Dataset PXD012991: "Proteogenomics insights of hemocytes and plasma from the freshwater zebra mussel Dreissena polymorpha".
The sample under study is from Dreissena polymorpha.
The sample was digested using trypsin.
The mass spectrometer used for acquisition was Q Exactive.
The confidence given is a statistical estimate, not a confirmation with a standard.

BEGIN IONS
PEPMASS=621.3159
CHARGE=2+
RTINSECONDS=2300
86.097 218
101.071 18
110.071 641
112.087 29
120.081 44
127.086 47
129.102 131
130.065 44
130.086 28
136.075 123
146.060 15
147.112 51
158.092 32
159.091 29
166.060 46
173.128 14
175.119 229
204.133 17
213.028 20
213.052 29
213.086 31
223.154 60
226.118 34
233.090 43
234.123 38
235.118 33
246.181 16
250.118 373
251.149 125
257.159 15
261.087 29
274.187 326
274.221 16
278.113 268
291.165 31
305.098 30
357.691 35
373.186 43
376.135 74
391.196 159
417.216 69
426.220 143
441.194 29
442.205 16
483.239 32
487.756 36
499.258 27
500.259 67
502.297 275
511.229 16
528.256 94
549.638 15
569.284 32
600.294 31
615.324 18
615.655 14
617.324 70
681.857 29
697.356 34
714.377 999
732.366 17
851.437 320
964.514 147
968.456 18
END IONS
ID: NYLHPDVEVR, probability 99%
Modified residues: none
Molecular formula: C55H84N16O17
Calculated mass: 1240.6200 Da
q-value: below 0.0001
Taxon: Dreissena polymorpha
Residues the ladder does not order: N1-Y2, V7-E8
Identified fragments: 714.377 -> y6; 110.071 -> H immonium; 250.118 -> a2; 274.187 -> y2; 851.437 -> y7; 502.297 -> y4; 278.113 -> b2; 175.119 -> y1; 86.097 -> L/I immonium; 391.196 -> b3; 964.514 -> y8; 426.220 -> y7 2+; 251.149 -> int. LH; 136.075 -> Y immonium; 528.256 -> b4; 617.324 -> y5; 417.216 -> y7-H2O 2+; 500.259 -> a4; 223.154 -> int. LH-CO; 373.186 -> b3-H2O; 357.691 -> y6 2+; 697.356 -> y6-NH3; 235.118 -> int. HP; 158.092 -> y1-NH3; 213.086 -> int. PD; 600.294 -> y5-NH3; 112.087 -> R-NH3 immonium; 441.194 -> int. PDVE; 261.087 -> b2-NH3; 511.229 -> b4-NH3; 257.159 -> y2-NH3